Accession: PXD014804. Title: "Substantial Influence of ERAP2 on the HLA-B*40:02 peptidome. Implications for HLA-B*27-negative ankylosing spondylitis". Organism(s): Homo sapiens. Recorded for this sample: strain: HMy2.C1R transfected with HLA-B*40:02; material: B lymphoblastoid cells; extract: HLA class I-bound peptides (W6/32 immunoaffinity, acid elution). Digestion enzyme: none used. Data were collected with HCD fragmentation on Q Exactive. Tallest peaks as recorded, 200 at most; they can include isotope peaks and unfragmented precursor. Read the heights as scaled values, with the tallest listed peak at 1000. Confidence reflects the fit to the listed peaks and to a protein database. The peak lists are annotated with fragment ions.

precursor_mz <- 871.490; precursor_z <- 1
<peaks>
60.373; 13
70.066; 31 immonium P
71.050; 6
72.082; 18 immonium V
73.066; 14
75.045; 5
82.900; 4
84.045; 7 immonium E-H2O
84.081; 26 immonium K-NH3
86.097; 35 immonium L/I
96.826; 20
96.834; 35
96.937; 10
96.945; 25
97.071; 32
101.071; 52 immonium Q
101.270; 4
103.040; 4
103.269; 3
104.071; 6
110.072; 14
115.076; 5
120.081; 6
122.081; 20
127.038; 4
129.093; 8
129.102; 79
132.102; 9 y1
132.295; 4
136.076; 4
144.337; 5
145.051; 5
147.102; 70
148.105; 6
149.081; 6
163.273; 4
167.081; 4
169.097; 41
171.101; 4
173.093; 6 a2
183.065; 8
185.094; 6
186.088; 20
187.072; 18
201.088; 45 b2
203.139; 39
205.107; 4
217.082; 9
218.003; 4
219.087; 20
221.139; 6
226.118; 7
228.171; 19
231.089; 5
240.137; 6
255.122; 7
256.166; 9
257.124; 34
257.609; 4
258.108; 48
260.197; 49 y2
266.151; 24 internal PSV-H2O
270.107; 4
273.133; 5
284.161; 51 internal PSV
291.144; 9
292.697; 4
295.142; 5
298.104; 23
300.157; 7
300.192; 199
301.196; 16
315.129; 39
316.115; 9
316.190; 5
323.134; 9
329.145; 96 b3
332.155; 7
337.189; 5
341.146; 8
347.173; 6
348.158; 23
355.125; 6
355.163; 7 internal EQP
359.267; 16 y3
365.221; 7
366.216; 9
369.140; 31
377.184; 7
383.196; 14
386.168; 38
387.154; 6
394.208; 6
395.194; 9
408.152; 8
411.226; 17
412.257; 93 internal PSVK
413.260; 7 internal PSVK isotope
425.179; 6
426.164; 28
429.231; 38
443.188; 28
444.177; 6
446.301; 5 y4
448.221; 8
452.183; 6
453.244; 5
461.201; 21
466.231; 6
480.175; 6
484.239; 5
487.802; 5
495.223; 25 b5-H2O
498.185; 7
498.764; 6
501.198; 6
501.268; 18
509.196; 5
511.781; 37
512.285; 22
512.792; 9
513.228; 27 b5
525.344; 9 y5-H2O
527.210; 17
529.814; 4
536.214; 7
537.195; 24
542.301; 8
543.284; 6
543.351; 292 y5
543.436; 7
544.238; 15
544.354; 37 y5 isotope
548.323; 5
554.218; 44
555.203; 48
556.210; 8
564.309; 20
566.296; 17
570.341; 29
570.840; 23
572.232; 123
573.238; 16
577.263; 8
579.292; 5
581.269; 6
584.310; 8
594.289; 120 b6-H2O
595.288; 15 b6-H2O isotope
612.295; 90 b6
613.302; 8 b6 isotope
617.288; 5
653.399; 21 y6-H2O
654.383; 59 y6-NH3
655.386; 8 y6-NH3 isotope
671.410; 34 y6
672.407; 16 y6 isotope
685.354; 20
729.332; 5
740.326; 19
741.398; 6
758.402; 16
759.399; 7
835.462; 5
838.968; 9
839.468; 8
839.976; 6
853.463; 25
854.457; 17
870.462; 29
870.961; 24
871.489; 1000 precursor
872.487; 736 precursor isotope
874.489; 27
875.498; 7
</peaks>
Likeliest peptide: AEQPSVKL 98%
PTMs: none; Share of listed intensity explained: 58%; Protein match: E3 ubiquitin-protein ligase TRAF7 (TRAF7, Q6Q0C0); Organism: Homo sapiens; Precursor neutral mass: 870.483 Da